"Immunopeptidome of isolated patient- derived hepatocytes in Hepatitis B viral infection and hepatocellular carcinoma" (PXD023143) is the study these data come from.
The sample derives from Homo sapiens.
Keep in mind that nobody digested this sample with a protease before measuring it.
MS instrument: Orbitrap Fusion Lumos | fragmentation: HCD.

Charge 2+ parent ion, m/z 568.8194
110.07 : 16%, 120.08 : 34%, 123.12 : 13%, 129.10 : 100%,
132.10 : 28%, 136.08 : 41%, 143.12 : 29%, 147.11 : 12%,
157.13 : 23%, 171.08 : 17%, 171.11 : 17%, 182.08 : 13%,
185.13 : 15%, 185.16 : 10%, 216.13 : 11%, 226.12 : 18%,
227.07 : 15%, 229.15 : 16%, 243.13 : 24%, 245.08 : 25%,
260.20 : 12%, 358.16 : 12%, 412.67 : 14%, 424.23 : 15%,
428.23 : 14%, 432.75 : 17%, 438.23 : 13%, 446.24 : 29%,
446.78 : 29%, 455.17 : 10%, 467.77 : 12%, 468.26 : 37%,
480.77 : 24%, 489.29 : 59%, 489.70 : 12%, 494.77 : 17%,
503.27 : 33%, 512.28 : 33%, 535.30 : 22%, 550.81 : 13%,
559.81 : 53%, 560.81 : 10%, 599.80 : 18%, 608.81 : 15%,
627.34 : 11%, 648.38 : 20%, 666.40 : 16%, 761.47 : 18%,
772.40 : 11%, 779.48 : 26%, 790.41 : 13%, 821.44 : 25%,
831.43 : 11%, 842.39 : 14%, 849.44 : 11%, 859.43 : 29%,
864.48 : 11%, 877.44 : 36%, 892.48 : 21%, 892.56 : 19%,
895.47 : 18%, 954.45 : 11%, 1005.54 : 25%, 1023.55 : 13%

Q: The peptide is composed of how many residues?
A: It contains 9 residues.

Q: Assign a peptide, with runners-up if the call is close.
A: EDLLRYSKL
Conf.: 99%

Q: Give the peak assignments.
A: y1 132.10, imm. Y 136.08, b2-H2O 227.07, b2 245.08, y2 260.20, b3 358.16, y7++ 446.78, b8++ 503.27, internal RYSK 535.30, parent-H2O++ 559.81, b5 627.34, y5-H2O 648.38, y5 666.40, y6-H2O 761.47, b6-H2O 772.40, y6 779.48, b6 790.41, a7 849.44, b7-H2O 859.43, b7 877.44, y7 892.56, b8 1005.54